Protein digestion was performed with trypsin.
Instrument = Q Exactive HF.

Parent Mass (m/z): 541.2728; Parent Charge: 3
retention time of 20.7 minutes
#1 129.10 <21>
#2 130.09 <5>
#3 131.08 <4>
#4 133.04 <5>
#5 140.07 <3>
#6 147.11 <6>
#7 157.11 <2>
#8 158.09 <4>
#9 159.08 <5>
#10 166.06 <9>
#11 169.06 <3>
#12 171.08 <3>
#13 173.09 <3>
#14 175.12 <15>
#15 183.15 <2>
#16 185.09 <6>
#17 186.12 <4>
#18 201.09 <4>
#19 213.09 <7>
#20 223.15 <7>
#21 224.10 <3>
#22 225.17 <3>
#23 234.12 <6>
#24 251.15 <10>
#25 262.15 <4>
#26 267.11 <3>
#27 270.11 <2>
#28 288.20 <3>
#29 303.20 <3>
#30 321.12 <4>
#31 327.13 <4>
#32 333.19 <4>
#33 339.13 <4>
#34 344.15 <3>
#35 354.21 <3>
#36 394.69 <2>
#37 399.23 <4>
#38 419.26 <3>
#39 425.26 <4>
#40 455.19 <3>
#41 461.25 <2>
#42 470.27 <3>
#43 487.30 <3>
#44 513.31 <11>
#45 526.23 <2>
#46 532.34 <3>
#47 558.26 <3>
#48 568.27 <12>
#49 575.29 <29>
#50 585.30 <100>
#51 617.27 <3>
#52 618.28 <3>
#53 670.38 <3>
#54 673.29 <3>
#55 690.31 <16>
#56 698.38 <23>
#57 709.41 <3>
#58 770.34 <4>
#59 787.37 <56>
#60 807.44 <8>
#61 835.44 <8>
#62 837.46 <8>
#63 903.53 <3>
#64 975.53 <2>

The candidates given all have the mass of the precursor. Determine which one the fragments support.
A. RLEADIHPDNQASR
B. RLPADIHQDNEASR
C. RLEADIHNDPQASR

RLEADIHPDNQASR, listed as A. Ion types: b and y; matched: 12 for A, 3 for B and 10 for C.

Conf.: near certain
Labelled peaks: internal AS-CO (131.08) | y1-H2O (157.11) | y1-NH3 (158.09) | internal AS (159.08) | internal EA-CO (173.09) | y1 (175.12) | internal PD-CO (185.09) | internal EA (201.09) | internal PD (213.09) | internal IH-CO (223.15) | internal IH (251.15) | y2 (262.15) | internal PDN (327.13) | y3 (333.19) | b3 (399.23) | internal PDNQ (455.19) | y4 (461.25) | b4 (470.27) | internal PDNQA (526.23) | y5-NH3 (558.26) | b5-NH3 (568.27) | y5 (575.29) | b5 (585.30) | a6 (670.38) | y6-NH3 (673.29) | y6 (690.31) | b6 (698.38) | y7-NH3 (770.34) | y7 (787.37) | a7 (807.44) | b7 (835.44)